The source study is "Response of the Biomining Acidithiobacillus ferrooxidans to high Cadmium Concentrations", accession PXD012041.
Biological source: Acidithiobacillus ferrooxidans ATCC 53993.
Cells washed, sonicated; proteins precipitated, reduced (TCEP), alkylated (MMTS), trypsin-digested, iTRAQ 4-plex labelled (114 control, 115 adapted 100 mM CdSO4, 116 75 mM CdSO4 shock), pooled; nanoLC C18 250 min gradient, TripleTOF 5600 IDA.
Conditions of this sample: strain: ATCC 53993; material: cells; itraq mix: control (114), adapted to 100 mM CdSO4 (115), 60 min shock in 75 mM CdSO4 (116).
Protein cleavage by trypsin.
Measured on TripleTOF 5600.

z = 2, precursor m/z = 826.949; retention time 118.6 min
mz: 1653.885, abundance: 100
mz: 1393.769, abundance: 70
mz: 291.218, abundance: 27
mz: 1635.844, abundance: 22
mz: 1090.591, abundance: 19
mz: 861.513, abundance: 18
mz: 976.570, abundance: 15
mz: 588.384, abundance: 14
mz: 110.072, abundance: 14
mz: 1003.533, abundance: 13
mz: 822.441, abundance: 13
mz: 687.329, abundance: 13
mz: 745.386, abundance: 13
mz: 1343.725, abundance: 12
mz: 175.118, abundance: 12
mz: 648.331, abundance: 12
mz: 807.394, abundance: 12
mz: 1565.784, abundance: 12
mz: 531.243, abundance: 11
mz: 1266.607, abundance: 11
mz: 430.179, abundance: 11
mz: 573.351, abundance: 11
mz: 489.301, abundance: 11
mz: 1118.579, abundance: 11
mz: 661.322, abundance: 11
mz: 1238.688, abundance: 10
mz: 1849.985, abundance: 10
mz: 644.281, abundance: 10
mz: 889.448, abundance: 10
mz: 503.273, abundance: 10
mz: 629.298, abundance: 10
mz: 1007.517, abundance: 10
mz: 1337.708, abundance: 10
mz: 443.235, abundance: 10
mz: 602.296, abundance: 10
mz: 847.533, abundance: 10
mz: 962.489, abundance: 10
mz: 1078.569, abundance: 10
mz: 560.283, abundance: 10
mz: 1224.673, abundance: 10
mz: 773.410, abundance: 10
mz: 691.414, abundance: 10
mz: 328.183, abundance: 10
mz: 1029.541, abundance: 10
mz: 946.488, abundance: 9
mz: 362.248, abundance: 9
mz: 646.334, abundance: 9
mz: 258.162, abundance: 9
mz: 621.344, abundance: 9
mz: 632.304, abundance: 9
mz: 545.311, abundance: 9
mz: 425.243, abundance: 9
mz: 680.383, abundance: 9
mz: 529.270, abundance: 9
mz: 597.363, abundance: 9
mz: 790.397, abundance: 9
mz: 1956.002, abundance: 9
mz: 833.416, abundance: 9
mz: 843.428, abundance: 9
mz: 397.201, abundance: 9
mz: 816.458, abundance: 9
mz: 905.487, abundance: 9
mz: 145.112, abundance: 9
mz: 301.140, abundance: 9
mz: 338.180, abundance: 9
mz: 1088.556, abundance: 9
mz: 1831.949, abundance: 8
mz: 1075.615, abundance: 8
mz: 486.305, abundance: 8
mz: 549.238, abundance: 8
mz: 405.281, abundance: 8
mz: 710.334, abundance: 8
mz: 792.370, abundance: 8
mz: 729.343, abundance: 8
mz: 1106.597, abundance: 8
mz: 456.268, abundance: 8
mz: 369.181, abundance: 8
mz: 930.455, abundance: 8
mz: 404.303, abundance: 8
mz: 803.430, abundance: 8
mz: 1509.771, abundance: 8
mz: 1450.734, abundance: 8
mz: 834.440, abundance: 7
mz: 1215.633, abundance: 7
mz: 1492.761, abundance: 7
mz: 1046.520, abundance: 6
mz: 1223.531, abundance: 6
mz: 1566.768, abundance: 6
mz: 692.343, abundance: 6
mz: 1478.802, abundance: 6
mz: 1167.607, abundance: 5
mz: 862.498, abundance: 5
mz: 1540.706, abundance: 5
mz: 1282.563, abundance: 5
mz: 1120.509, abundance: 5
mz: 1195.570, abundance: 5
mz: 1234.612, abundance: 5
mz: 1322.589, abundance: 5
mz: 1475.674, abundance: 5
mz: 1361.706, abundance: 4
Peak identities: y_1 (291.218), y_2 (404.303), y_4 (691.414), y_7 (976.570), y_9 (1224.673), b_5 (792.370), b_7 (962.489), y_3-NH3 (573.351), y_10-H2O (1343.725), imm. H (110.072)
First choice: [iTRAQ4plex]-FHFTDGITWIK[iTRAQ4plex] (prob. 90%)
Chemical formula: C75[13C]6H117N17[15N]2O18
Theoretical neutral mass: 1651.8966 Da
Share of listed intensity explained: 11%
Bonds covered: 6 of 10
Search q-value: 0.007
Measured neutral mass: 1651.883 Da